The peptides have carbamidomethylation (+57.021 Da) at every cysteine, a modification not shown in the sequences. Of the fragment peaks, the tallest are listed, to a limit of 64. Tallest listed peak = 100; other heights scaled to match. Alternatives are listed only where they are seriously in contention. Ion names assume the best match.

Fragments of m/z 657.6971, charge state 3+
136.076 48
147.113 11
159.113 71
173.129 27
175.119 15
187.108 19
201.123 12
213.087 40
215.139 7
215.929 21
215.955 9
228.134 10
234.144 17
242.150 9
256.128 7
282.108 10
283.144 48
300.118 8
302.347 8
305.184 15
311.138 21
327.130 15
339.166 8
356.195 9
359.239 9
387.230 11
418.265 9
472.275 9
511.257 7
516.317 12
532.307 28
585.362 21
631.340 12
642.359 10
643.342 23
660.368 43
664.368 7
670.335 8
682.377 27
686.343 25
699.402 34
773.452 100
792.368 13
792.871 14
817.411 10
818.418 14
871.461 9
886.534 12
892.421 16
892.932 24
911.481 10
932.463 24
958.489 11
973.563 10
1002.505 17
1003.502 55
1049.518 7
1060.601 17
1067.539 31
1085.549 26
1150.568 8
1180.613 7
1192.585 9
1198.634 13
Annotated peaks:
m/z 147.113: y1
m/z 234.144: y2
m/z 305.184: y3
m/z 418.265: y4
m/z 532.307: y5
m/z 660.368: y6
m/z 773.452: y7
m/z 387.230: y7 2+
m/z 886.534: y8
m/z 973.563: y9
m/z 1060.601: y10
m/z 871.461: y16 2+
m/z 472.275: b4
m/z 585.362: b5
m/z 699.402: b6
m/z 911.481: b8
m/z 1085.549: b10
m/z 1198.634: b11
m/z 201.123: y4-NH3 2+
m/z 642.359: y6-H2O
m/z 643.342: y6-NH3
m/z 682.377: b6-NH3
m/z 1067.539: b10-H2O
m/z 1180.613: b11-H2O
m/z 213.087: int PD
m/z 215.139: int TL
m/z 228.134: int LN
m/z 242.150: int IQ
m/z 282.108: int PDS-H2O
m/z 300.118: int PDS
m/z 327.130: int NPD
m/z 356.195: int IQN
Candidates:
#1 KTLELNPDSSIIQNLASK [0.99]
PTMs: none; Formula: C85H147N23O30; Matched intensity: 50%; Cleavages seen: 14 of 17; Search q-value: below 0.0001; Protein: Heat shock protein HSP 90-alpha (QR46_2446, A0A132NU17); Location: 287-304; Precursor neutral mass: 1970.069 Da

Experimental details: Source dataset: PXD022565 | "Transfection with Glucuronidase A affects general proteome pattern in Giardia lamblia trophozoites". Taxon: Giardia duodenalis assemblage B. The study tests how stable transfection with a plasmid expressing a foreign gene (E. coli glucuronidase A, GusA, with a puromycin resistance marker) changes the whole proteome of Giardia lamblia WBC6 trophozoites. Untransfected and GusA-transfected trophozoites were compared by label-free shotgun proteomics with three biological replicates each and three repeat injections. The digest was prepared with trypsin. Instrument: Q Exactive HF (fragmentation by HCD).